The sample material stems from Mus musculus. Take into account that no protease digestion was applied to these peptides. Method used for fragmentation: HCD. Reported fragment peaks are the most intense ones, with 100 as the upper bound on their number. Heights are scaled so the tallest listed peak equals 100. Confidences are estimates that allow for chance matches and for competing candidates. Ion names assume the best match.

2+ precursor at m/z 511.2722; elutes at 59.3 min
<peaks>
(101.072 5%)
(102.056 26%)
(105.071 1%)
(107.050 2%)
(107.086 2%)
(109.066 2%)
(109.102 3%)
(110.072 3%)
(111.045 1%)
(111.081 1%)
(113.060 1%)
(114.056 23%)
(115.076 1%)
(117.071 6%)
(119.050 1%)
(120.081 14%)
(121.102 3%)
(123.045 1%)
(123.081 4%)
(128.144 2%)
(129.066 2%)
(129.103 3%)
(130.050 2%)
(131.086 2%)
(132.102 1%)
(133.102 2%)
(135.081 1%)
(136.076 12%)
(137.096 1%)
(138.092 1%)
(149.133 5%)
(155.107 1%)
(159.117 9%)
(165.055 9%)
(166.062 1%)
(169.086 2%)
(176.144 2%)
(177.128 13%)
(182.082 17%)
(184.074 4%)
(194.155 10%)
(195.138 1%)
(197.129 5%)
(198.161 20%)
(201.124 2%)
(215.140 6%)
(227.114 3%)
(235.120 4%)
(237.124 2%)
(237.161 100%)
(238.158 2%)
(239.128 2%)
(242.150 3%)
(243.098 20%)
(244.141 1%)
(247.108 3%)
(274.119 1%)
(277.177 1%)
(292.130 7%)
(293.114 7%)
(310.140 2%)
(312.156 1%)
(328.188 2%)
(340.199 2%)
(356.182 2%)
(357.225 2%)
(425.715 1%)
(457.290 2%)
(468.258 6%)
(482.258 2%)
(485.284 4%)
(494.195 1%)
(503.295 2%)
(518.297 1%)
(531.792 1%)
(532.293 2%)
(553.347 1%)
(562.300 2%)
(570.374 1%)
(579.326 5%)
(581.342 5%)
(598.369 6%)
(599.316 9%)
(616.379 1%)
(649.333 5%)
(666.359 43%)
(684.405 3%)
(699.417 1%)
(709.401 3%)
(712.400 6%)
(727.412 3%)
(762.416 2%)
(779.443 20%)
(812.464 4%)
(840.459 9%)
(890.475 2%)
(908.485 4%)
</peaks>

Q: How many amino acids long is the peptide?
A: Length: 8 residues.

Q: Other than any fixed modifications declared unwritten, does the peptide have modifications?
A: Yes, modified as follows: acetylation on the N-terminus.

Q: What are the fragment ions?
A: 666.359 y5 | 102.056 imm. E | 114.056 b1 | 243.098 b2 | 779.443 y6 | 182.082 y1 | 136.076 imm. Y | 599.316 b5 | 840.459 b7 | 293.114 y2-NH3 | 292.130 y2-H2O | 712.400 b6 | 649.333 y5-NH3 | 101.072 imm. Q | 579.326 y4 | 908.485 y7 | 485.284 SRIQ internal | 812.464 a7 | 684.405 a6 | 890.475 y7-H2O | 328.188 a3 | 356.182 b3 | 310.140 y2 | 357.225 ISR internal | 762.416 y6-NH3 | 562.300 y4-NH3

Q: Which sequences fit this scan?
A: [+42.0106]-AEISRIQY (almost certain)